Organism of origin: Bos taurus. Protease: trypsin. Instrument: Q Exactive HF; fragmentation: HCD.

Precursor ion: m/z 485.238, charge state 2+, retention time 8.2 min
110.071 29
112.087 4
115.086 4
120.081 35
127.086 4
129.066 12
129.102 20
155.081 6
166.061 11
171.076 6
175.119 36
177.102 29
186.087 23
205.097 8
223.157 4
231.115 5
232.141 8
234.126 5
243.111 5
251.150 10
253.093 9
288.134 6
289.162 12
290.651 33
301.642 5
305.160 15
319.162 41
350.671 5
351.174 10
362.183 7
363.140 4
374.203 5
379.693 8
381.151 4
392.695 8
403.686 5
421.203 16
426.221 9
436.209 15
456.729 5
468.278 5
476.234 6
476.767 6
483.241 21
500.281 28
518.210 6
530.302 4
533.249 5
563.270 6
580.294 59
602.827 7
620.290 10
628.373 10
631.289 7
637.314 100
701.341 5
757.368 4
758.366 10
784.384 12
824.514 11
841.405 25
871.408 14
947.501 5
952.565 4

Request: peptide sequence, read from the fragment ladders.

With a charge of 2+, the precursor at m/z 485.238 amounts to 968.461 Da as a neutral molecule.

We read the y series from the C-terminus, starting from water plus a proton (19.018):
y1 175.119: +156.101 = R
y2 289.162: +114.043 = N
y3 426.221: +137.059 = H
y4 483.241: +57.020 = G
y5 580.294: +97.053 = P
y6 637.314: +57.020 = G
y7 784.384: +147.070 = F
y8 841.405: +57.021 = G
The last y ion falls 128.06 short of MH+, which corresponds to maybe Q, or A + G; order not shown

b ions: N-terminus first, starting mass one proton (1.007):
b(n) 129.066: +128.059 = maybe Q, or A + G; order not shown
b(n) 186.087: +57.021 = G

So far the sequence reads [128.059 Da]GFGPGHNR, with masses in place of the unread parts.

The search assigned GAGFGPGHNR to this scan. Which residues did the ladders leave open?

128.059 Da is GA, whose residues add up to 128.059.
Its calculated mass is 968.458 Da, and the precursor gives 968.461.

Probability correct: 0.99
Fragment assignments:
- Imm-H, 110.071
- Imm-R-NH3, 112.087
- Imm-F, 120.081
- internal GP-CO, 127.086
- b2, 129.066
- internal GP, 155.081
- y1, 175.119
- internal GF-CO, 177.102
- b3, 186.087
- internal GF, 205.097
- y2, 289.162
- y5 2+, 290.651
- y6 2+, 319.162
- y7 2+, 392.695
- y8 2+, 421.203
- y3, 426.221
- y9 2+, 456.729
- p-H2O 2+, 476.234
- y4, 483.241
- y5-NH3, 563.270
- y5, 580.294
- y6-NH3, 620.290
- y6, 637.314
- y7, 784.384
- y8, 841.405